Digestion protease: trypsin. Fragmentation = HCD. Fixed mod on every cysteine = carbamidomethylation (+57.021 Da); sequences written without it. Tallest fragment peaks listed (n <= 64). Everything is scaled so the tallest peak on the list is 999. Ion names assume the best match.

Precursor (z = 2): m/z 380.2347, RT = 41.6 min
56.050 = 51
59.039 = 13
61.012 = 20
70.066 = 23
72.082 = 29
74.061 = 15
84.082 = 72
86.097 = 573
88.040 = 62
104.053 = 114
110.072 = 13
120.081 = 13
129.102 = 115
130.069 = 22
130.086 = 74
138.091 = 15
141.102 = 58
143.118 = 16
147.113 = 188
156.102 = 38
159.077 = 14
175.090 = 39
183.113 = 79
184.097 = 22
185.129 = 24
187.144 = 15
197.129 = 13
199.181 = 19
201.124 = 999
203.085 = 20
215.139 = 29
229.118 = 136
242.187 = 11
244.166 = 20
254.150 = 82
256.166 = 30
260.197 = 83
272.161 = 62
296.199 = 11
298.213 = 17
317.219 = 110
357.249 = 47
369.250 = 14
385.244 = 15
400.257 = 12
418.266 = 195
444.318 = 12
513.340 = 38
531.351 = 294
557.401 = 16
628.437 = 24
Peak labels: immonium T 74.061; immonium K-NH3 84.082; immonium L/I 86.097; a1 88.040; y1-H2O 129.102; y1-NH3 130.086; y1 147.113; int(TG) 159.077; int(LT-CO) 187.144; int(LT-H2O) 197.129; a2 201.124; int(LT) 215.139; b2 229.118; y2-H2O 242.187; int(LTG-H2O) 254.150; y2 260.197; int(LTG) 272.161; y3 317.219; int(LLTG) 385.244; y4-H2O 400.257; y4 418.266; y5-H2O 513.340; y5 531.351
Top candidate: DLLTGLK (confidence 99%)
Modifications: none
Molecular formula: C34H62N8O11
Calculated mass: 758.4538 Da
Precursor mass error: +1.4 ppm
Backbone bonds with an ion: 5 of 6
Neutral mass: 758.455 Da